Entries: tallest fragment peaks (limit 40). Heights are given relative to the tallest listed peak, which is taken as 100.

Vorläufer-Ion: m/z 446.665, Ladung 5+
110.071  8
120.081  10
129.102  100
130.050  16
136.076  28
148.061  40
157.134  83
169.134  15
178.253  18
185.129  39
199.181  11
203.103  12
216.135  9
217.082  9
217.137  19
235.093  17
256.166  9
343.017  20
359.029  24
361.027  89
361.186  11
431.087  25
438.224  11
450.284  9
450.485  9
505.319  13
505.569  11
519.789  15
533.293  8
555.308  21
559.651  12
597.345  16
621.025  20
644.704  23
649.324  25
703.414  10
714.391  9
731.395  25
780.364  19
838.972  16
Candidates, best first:
- ALLAALGYKNVKKQPTGLSKE, probability 0.90
Modifications: none
Chemical formula: C101H173N27O29
Cleavages seen: 8 of 20
Source protein: Multiple myeloma tumor-associated protein 2 (MMTAG2, Q9BU76)
Residues: 77-97
Neutral mass: 2228.289 Da
Fragment annotation: 148.06 y1, 533.29 y5, 731.40 y7, 838.97 y15(2+), 559.65 y15(3+), 597.35 y16(3+), 621.03 y17(3+), 644.70 y18(3+), 185.13 b2, 130.05 y1-H2O, 157.13 a2, 256.17 int(LAA), 136.08 immonium Y

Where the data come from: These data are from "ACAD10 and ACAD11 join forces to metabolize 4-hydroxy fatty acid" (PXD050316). Sample from Homo sapiens. Conditions of this sample: material: cell lysate affinity pull-down; extract: anti-HA pull-down. Proteins were proteolysed with Glu-C. MS instrument: Orbitrap Fusion Lumos | fragmentation: HCD.